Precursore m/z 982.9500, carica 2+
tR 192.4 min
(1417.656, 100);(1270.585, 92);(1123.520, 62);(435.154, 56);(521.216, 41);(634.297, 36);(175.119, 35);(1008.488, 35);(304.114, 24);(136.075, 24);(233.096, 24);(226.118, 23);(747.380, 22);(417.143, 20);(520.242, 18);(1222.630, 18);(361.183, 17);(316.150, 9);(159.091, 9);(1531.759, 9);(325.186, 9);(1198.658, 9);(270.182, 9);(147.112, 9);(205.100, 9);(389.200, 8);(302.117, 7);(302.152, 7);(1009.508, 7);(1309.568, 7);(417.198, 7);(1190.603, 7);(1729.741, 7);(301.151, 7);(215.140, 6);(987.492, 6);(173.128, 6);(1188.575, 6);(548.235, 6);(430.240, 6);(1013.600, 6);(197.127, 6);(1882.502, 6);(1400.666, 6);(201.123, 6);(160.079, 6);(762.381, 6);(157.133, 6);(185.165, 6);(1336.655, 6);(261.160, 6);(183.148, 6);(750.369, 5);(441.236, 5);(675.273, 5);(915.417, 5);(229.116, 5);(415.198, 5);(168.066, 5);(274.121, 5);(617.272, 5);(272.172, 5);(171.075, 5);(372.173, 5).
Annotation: y1+ +R = 175.119 | y3+ +AD = 361.183 | y4+ +C[+57.0215] = 521.216 | y5+ +I = 634.297 | y6+ +I = 747.380 | y8+ +NF = 1008.488 | y9+ +D = 1123.520 | y10+ +F = 1270.585 | y11+ +F = 1417.656 | b2+ +MT = 233.096 | b4+ +SD = 435.154 | b5+ +I = 548.235 | y5-NH3+ = 617.272 | b3-H2O+ = 302.117 | b4-H2O+ = 417.143 | a2+ = 205.100 | a5+ = 520.242 | internal-DI-CO = 201.123 | internal-DI = 229.116 | internal-IF = 261.160 | internal-IC[+57.0215] = 274.121 | internal-TSD = 304.114 | internal-SDI = 316.150 | internal-TSDI = 417.198
ID: MTSDIFFDNFIIC[+57.0215]ADR (prob. 0.99)
Theoretical neutral mass: 1963.8808 Da
Error: +2.4 ppm
Cleavages seen: 11 of 15
Species: Homo sapiens

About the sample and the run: Material from Homo sapiens was analysed. Conditions of this sample: material: cultured cells; medium: RPMI 1640 with 10% fetal calf serum. Fragmentation was carried out by HCD.